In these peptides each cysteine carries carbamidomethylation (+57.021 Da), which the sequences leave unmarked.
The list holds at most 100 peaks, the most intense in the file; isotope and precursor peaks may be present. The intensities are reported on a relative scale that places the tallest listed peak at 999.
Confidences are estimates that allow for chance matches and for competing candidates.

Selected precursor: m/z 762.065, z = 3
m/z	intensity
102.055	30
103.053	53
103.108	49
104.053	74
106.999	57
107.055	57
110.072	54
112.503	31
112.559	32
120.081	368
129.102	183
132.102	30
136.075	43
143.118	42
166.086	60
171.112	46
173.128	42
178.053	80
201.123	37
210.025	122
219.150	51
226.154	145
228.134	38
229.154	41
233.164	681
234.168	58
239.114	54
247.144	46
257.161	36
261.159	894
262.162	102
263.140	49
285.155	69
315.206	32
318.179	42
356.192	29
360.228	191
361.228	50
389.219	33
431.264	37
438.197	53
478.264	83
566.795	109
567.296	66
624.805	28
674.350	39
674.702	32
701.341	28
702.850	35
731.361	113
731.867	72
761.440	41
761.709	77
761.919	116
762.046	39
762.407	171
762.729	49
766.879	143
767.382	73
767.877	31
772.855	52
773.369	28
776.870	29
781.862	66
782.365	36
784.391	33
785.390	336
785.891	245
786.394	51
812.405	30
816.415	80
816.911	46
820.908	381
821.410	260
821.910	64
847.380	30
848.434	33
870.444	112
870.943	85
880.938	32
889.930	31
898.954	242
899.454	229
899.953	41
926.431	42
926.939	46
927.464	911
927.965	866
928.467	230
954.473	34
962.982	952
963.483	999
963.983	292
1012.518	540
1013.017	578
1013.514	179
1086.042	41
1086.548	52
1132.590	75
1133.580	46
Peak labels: 166.086 = y1, 1132.590 = y10, 566.795 = y10++, 701.341 = y13++, 785.390 = y15++, 820.908 = y16++, 870.444 = y17++, 898.954 = y18++, 927.464 = y19++, 962.982 = y20++, 1012.518 = y21++, 1086.042 = y22++, 261.159 = b2, 360.228 = b3, 431.264 = b4, 247.144 = y2-H2O, 776.870 = y15-NH3++, 954.473 = y20-NH3++, 233.164 = a2, 143.118 = internal-VA-CO, 171.112 = internal-VA, 228.134 = internal-QV, 285.155 = internal-VAGG, 318.179 = internal-FVA, 438.197 = internal-PAGPD, 120.081 = immonium F, 234.168 = a2 M+1, 262.162 = b2 M+1, 361.228 = b3 M+1, 567.296 = y10++ M+1, 785.891 = y15++ M+1, 786.394 = y15++ M+2, 821.410 = y16++ M+1, 821.910 = y16++ M+2, 870.943 = y17++ M+1, 899.454 = y18++ M+1, 899.953 = y18++ M+2, 927.965 = y19++ M+1, 928.467 = y19++ M+2, 963.483 = y20++ M+1, 963.983 = y20++ M+2, 1013.017 = y21++ M+1, 1013.514 = y21++ M+2, 1086.548 = y22++ M+1
Assignment: LFVAGGVAPAGPDGRARPSDQVF
Posterior probability: 99%
Modifications: none
Elemental formula: C102H158N30O30
Calculated mass: 2283.1760 Da
Share of listed intensity explained: 77%
Backbone bonds with an ion: 11 of 22
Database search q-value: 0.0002
Protein match: Kelch repeat and BTB domain-containing protein 11 (KBTBD11, O94819)
Residues: 361-383
Organism: Homo sapiens
Neutral mass: 2283.173 Da
Order taken from the database: P9-A10, G11-D13, G14-V22

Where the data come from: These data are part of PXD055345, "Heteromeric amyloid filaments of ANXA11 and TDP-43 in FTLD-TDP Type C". The sample was taken from Homo sapiens. Experimental condition: material: prefrontal cortex, sarkosyl-insoluble filament extract; clinical group: FTLD-TDP type C; extract: sarkosyl-insoluble, chymotrypsin digest; fraction: 1. Protein cleavage by chymotrypsin. Fragmentation by HCD; spectra measured on Q Exactive Plus.